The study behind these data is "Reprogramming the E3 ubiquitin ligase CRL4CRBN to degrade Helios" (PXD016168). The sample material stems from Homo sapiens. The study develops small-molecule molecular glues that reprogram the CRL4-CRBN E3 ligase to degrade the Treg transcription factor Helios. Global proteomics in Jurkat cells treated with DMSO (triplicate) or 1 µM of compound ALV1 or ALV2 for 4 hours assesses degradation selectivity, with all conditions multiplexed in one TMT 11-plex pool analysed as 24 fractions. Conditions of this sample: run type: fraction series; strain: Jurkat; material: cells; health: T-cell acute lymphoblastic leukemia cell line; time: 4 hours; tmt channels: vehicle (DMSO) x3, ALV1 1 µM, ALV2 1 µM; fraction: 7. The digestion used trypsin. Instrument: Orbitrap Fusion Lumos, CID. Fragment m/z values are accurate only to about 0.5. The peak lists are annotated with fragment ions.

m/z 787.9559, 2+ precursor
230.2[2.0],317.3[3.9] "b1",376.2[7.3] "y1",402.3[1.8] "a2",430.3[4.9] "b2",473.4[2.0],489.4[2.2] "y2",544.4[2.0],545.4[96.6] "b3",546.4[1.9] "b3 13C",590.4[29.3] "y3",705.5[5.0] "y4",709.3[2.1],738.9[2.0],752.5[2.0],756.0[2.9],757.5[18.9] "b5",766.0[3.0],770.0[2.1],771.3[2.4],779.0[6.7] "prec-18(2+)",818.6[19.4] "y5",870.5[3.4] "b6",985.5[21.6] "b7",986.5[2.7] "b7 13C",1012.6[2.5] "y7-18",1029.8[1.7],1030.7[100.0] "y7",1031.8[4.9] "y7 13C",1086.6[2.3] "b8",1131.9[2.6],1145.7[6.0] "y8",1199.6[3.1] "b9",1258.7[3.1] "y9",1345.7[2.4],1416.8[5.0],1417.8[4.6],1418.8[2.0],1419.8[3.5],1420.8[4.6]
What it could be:
- (tmt)-SLDPDIDTLK(tmt) (99%)
Mods: a TMT 6/10/11-plex tag on the N-terminus and a TMT 6/10/11-plex tag on K10
Molecular formula: C64[13C]8H121N13[15N]2O23
Calculated monoisotopic mass: 1573.8969 Da
Explained intensity: 88%
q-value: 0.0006
Protein's organism: Homo sapiens
Precursor neutral mass: 1573.897 Da
Specificity: one end was not made by the enzyme
Stretches of unproven order: P4-D5